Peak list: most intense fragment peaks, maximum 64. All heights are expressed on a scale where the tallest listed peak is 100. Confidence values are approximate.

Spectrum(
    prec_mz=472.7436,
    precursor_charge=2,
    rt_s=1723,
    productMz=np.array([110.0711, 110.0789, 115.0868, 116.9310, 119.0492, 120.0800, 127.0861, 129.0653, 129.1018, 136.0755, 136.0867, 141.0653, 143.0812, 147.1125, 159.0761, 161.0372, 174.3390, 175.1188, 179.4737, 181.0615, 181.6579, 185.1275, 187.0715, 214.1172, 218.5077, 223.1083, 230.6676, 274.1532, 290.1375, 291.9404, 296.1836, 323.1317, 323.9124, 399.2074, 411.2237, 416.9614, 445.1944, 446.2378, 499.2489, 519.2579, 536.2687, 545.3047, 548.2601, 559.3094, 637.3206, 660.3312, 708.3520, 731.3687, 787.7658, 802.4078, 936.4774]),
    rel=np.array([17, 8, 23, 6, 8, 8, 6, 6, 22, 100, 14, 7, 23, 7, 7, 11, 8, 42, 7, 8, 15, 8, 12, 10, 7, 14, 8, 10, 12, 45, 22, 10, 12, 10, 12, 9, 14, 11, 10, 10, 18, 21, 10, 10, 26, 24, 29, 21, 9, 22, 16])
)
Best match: AAAADVEAAR (prob. 0.99)
Formula: C38H65N13O15
Calculated monoisotopic mass: 943.4723 Da
Mass error: +0.4 ppm
Explained intensity: 26%
Bonds covered: 6 of 9
Protein match: Glutamyl-tRNA reductase (hemA, P9WMP7)
Species: Mycobacterium tuberculosis
Neutral mass: 943.473 Da
Specificity: one end was not made by the enzyme
Order not fixed by the main ion series: E7-A9
Peak annotations: a2 115.0868 | b2 143.0812 | y1 175.1188 | b3 214.1172 | y4 446.2378 | b6 499.2489 | y5 545.3047 | y6 660.3312 | y7 731.3687 | y8 802.4078

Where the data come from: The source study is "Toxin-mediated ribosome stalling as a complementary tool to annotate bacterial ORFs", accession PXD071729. The analysed material came from Mycobacterium tuberculosis H37Rv. The protease used was trypsin. Instrument | Orbitrap Eclipse.